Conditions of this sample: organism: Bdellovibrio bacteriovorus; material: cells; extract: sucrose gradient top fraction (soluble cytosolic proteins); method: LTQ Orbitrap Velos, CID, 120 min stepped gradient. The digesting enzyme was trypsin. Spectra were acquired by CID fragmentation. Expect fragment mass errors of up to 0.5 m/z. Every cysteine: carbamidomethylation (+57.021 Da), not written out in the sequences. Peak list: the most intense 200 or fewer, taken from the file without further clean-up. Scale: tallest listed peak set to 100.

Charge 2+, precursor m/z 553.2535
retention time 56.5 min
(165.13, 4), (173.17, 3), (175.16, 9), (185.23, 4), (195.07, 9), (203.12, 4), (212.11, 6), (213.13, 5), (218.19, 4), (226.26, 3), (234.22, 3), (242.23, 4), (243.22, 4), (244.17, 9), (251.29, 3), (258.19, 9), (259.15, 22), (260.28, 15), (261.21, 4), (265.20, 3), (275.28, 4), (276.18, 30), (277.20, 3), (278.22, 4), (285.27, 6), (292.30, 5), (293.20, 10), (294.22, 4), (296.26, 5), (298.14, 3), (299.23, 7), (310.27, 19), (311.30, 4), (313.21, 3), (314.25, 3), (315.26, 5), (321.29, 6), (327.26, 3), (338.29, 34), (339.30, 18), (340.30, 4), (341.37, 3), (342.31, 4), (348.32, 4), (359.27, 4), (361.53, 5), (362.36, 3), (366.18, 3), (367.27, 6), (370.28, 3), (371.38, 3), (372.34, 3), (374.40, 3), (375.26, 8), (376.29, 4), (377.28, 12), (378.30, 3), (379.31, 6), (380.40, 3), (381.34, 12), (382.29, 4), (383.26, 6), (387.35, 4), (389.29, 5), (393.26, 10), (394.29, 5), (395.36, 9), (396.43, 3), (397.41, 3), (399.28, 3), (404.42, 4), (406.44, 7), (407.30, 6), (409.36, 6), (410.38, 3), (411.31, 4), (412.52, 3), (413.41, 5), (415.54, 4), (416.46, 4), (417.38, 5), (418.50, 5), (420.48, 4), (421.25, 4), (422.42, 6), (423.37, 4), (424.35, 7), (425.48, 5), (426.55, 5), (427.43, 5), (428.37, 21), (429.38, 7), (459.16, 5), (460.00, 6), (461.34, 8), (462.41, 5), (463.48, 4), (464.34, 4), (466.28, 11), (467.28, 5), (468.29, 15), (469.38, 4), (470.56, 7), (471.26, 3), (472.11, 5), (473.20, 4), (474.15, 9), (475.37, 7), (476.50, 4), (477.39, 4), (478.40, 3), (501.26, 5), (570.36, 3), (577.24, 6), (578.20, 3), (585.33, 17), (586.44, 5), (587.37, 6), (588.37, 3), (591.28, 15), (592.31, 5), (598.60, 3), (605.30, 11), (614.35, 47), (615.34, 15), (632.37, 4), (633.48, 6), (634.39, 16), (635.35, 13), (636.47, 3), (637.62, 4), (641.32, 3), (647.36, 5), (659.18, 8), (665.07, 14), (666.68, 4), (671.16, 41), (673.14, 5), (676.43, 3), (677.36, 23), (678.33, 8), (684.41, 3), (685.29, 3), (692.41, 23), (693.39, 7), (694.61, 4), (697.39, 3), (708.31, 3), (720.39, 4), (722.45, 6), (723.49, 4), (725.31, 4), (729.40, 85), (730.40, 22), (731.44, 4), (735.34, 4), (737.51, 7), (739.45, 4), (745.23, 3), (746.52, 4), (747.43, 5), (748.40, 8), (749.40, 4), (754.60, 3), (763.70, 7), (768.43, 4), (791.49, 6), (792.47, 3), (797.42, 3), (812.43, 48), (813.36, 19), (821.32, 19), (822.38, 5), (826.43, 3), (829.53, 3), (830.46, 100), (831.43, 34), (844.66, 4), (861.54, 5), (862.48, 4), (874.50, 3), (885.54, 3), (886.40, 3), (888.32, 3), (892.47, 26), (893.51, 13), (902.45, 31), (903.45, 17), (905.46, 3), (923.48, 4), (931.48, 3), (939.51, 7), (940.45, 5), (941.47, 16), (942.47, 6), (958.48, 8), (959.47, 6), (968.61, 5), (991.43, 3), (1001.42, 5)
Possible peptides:
1. M[+15.9949]QTDIYYR (confidence 99%)
Modifications: oxidation on M1
Elemental formula: C48H72N12O16S
Error: +1.3 ppm
Intensity explained: 29%
Backbone bonds with an ion: 7 of 7
Residues the ladder does not order: none
Explained peaks: [(175.16, "y1"), (338.29, "y2"), (501.26, "y3"), (614.35, "y4"), (729.40, "y5"), (830.46, "y6"), (958.48, "y7"), (276.18, "b2"), (377.28, "b3"), (605.30, "b5"), (768.43, "b6"), (931.48, "b7"), (941.47, "y7-NH3"), (258.19, "b2-H2O"), (259.15, "b2-NH3"), (474.15, "b4-H2O"), (378.30, "b3+i"), (615.34, "y4+i"), (730.40, "y5+i"), (831.43, "y6+i"), (942.47, "y7-NH3+i")]